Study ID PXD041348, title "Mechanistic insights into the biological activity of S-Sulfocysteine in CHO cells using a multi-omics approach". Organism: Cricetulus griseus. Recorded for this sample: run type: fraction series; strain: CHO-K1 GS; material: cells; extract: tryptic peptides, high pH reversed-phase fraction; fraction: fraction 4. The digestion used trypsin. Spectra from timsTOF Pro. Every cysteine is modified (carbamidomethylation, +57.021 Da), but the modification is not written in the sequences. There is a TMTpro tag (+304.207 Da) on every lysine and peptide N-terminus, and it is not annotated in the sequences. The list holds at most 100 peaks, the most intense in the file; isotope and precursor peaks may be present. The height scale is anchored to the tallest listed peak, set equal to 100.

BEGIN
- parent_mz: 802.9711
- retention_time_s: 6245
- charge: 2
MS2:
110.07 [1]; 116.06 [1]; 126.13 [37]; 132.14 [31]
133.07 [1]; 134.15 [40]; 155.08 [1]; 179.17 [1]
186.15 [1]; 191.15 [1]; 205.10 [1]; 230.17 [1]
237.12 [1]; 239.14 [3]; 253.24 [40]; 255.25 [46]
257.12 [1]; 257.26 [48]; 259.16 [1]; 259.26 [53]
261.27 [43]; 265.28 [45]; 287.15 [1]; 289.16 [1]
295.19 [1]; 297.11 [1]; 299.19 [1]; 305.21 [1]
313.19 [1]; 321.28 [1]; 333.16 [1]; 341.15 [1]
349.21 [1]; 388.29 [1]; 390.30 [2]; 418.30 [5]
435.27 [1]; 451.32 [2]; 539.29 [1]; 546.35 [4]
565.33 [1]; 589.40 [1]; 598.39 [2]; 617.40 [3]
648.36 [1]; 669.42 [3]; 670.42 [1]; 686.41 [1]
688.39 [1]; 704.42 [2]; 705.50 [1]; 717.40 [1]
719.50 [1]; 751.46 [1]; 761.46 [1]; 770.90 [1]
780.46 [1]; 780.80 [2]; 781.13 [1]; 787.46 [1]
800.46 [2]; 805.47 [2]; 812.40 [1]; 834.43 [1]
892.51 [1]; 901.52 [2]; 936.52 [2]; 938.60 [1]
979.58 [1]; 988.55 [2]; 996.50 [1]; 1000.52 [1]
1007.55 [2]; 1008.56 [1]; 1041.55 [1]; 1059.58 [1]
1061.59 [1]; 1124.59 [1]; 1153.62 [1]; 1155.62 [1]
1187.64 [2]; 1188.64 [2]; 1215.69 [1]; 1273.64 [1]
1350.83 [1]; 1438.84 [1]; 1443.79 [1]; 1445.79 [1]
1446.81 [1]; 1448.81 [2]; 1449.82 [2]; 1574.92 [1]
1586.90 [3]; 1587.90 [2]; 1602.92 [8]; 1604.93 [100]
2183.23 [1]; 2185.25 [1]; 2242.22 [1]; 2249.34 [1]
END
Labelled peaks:
mz,ion
451.32,y1 +K
598.39,y2 +F
669.42,y3 +A
800.46,y4 +M
901.52,y5 +T
988.55,y6 +S
1059.58,y7 +A
1187.64,y8 +Q
418.30,b1 +I
546.35,b2 +Q
617.40,b3 +A
704.42,b4 +S
805.47,b5 +T
936.52,b6 +M
1007.55,b7 +A
1041.55,y7-H2O
686.41,b4-H2O
787.46,b5-H2O
390.30,a1
589.40,a3
1604.93,p
305.21,whole tag
126.13,reporter
132.14,reporter
134.15,reporter
670.42,y3 13C
1008.56,b7 13C
1188.64,y8 13C
Peptide matches:
* IQASTMAFK: 90%
Mods: only the fixed ones; Elemental formula: C60[13C]14H123N13[15N]4O19S; Backbone bonds with an ion: 8 of 8; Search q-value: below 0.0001